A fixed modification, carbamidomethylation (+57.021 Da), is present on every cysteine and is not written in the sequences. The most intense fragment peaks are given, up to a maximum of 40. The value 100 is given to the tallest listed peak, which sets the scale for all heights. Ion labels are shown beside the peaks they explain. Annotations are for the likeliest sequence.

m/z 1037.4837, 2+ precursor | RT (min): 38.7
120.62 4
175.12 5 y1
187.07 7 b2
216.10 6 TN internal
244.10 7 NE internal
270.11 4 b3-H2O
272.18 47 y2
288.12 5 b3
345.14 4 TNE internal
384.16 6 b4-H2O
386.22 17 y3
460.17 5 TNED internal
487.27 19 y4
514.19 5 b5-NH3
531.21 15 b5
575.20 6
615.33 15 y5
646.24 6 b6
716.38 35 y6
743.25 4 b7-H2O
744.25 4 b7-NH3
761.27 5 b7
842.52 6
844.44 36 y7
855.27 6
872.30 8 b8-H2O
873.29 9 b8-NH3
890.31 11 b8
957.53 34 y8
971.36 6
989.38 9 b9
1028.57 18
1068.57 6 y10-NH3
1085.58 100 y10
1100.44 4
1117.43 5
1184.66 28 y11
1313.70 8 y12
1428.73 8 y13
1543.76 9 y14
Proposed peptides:
- DATNEDDEVGALQTQTNPR, near certain
Chemical formula: C82H132N26O37; Mass error: +13.6 ppm; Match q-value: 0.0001

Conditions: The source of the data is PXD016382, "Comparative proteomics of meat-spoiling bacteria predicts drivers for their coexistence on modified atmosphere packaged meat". The sample: material: bacterial cells; medium: meat simulation medium; time: exponential growth phase. The protease here was trypsin. Mass spectrometer Q Exactive HF-X, fragmentation HCD.